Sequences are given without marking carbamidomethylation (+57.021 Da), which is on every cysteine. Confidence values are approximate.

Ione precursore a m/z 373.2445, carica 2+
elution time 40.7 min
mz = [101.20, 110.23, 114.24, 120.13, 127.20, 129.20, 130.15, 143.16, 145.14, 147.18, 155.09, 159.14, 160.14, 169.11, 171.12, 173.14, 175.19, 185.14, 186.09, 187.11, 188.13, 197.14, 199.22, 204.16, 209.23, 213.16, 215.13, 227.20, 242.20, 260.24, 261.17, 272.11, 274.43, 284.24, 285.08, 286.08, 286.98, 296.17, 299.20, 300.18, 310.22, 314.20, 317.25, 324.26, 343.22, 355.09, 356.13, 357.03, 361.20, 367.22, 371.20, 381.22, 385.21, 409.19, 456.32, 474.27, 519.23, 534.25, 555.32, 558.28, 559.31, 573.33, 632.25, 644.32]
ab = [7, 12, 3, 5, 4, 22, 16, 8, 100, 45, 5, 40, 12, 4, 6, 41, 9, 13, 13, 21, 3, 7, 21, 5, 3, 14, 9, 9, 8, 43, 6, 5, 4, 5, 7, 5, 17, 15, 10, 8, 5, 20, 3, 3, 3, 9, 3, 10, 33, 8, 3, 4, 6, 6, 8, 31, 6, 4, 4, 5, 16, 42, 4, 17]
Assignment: TAVLTLK - 99%
Elemental formula: C34H64N8O10
Backbone bonds with an ion: 6 of 6
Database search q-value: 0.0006
Protein match: Uncharacterized protein (SPN3US_0225, G5DEW8)
Position in protein: 77-83
Organism: Salmonella phage
Precursor neutral mass: 744.474 Da
Interpreted peaks: 147.18 = y1, 260.24 = y2, 361.20 = y3, 474.27 = y4, 573.33 = y5, 644.32 = y6, 173.14 = b2, 272.11 = b3, 385.21 = b4, 129.20 = y1-H2O, 242.20 = y2-H2O, 343.22 = y3-H2O, 456.32 = y4-H2O, 555.32 = y5-H2O, 155.09 = b2-H2O, 367.22 = b4-H2O, 145.14 = a2

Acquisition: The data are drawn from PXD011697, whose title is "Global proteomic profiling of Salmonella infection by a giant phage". Source organism: Salmonella phage SPN3US. Digestion of the proteins employed trypsin. Mass spectrometer: Orbitrap Fusion Lumos. Fragment tolerance: 0.5 m/z.